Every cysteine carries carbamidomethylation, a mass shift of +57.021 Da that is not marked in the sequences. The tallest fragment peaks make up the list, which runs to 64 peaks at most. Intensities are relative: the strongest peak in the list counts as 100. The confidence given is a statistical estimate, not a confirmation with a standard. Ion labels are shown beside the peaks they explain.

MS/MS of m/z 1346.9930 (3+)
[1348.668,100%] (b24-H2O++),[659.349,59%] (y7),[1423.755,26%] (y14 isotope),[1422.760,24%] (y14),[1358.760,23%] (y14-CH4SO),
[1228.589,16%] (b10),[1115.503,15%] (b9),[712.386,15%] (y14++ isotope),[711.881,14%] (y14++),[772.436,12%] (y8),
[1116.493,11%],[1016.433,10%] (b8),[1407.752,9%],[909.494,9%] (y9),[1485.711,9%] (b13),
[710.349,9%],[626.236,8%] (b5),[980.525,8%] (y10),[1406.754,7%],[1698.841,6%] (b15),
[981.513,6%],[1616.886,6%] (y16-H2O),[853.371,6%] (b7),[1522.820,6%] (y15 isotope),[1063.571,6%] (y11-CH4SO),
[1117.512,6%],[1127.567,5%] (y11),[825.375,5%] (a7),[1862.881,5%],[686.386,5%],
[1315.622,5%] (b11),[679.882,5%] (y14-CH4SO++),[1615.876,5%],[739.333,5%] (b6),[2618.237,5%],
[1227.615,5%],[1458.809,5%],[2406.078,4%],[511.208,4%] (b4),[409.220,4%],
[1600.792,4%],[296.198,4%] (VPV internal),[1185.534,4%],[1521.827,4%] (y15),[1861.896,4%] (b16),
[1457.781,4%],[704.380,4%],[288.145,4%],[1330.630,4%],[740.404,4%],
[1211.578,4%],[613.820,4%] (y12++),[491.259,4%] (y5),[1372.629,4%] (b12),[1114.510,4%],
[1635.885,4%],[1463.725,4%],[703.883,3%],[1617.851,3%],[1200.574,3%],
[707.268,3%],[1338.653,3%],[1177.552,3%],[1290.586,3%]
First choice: HVCNN(deam)LNYVISGINVYNQDADIVPVVM(ox)AHLPAGTSAR - 0.85; HVCN(deam)NLNYVISGINVYNQDADIVPVVM(ox)AHLPAGTSAR - 0.10
Same sequence; the site is what is uncertain.
Calculated monoisotopic mass: 4037.9728 Da | Intensity explained: 74% | Cleavages seen: 21 of 36 | From protein: Egg-specific protein (693022, Q17219) | Position in protein: 413-449 | Measured neutral mass: 4037.957 Da | Order not shown by the fragments: H1-N4, N14-V15, N17-I22, P24-V25, P31-A32, G33-R37

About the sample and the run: The biological source of the sample is Bombyx mori. Conditions of this sample: material: whole animal; time: egg, freshly laid (white); stage: egg. The protease here was trypsin. Spectra were acquired by HCD fragmentation; the instrument was Orbitrap Exploris 480.